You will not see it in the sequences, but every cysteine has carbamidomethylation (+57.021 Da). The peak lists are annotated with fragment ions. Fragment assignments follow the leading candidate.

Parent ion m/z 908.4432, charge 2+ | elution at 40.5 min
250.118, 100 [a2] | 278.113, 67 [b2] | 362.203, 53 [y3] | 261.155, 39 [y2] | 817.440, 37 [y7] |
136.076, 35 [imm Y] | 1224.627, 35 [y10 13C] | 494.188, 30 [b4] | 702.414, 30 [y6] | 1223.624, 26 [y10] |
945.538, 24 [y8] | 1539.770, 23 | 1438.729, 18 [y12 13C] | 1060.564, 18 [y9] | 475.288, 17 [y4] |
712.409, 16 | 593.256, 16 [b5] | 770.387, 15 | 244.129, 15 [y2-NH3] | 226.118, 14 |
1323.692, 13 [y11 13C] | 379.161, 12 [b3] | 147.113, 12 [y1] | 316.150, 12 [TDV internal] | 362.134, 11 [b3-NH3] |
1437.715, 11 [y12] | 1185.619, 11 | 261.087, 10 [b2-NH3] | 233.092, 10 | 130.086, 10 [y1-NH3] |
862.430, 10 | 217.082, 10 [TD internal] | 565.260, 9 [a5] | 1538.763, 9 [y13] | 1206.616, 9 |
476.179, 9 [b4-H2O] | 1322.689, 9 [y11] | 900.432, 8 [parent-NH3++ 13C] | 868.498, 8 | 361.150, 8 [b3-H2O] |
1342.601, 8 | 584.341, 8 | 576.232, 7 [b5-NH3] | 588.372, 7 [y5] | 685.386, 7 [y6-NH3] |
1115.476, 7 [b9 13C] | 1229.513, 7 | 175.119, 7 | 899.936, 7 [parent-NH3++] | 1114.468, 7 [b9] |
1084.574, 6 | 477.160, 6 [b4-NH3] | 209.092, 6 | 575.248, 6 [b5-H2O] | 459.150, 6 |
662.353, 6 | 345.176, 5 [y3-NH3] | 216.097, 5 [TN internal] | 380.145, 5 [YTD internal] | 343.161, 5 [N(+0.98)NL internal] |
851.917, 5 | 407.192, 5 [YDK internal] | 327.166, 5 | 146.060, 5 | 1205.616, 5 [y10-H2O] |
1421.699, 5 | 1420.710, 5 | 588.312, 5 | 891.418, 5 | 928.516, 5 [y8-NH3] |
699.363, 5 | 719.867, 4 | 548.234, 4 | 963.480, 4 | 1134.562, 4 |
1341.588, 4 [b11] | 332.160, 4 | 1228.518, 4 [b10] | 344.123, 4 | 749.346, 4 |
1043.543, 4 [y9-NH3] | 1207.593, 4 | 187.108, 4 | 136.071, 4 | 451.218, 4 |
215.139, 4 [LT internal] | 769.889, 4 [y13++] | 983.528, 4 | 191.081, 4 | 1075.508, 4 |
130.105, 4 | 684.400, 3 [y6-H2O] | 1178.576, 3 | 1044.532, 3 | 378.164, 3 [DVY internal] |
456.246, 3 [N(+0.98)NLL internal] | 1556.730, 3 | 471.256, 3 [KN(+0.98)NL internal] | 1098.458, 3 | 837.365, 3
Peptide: NYTDVYDKN(+0.98)NLLTNK
Estimated probability: 0.99
Mods: deamidation on N9
Chemical formula: C79H122N20O29
Matched intensity: 75%
Backbone bonds with an ion: 13 of 14
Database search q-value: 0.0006
Residues the ladder does not order: N1-Y2

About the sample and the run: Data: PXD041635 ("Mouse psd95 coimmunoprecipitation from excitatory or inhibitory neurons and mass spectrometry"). The sample is from Mus musculus. The protease used was trypsin. Recorded with HCD fragmentation (instrument: LTQ).